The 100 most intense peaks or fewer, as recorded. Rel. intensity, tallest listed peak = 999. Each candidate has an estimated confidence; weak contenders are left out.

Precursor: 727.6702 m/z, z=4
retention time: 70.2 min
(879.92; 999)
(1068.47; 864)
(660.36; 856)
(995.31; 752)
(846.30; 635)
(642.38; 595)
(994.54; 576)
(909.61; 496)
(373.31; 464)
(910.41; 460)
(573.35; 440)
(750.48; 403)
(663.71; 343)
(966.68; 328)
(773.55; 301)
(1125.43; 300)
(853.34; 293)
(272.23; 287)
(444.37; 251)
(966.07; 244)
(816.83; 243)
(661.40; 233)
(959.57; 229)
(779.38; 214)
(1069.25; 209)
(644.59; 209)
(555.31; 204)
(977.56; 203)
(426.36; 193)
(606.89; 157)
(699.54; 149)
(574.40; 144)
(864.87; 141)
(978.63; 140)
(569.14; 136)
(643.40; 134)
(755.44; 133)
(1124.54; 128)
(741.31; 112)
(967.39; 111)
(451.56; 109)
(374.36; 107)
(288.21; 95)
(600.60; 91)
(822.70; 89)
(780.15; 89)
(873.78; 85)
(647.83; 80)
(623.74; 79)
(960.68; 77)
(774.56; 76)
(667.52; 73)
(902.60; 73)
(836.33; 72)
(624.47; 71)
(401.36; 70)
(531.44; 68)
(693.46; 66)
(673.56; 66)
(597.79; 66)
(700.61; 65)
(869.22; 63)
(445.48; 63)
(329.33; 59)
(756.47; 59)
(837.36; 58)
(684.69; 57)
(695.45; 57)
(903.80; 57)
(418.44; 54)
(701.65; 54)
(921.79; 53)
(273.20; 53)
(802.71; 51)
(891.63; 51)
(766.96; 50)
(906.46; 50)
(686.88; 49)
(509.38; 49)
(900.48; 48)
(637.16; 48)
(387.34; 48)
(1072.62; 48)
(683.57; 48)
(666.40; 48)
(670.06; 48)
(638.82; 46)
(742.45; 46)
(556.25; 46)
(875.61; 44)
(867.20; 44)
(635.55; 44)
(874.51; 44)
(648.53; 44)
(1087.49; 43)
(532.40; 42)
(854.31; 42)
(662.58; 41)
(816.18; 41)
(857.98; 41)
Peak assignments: y2 at 272.23, y3 at 373.31, y3 M+1 at 374.36, b1 at 418.44, y4-18 at 426.36, y4 at 444.37, y4 M+1 at 445.48, b2 at 531.44, y5-18 at 555.31, y5-18 M+1 at 556.25, y5 at 573.35, y5 M+1 at 574.40, y6-18 at 642.38, y6 at 660.36, y6 M+1 at 661.40, b4-18 at 699.54, b4-18 M+1 at 700.61, y7-18 at 755.44, y7 at 773.55, y7 M+1 at 774.56, b10(2+) at 853.34, b11(2+) at 909.61, y9-18 at 959.57, y9-18 M+1 at 960.68, b12(2+) at 966.07, y9 at 977.56, y9 M+1 at 978.63, b13(2+) at 994.54, b14(2+) at 1068.47
Top hit: [+304.2054]-ILSVPK[+304.2054]VDDEILGFISEATPR
Confidence: near certain, 99%
Molecular formula: C118[13C]14H219N31[15N]2O39
Error: -2.1 ppm
Intensity explained: 46%
Bonds covered: 12 of 20
Protein match: Solute carrier family 25 member 3 (Tmpo, A0A8I6AFR4)
Residues whose order the peaks leave open: S3-E10, P20-R21

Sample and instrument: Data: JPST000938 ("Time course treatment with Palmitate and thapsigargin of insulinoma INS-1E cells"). organism=Rattus rattus. Sample details: material: INS-1E insulinoma cells; strain: INS-1E. Proteolytic enzyme: trypsin. MS instrument: LTQ Orbitrap Velos | fragmentation: CID. Expect fragment mass errors of up to 0.5 m/z.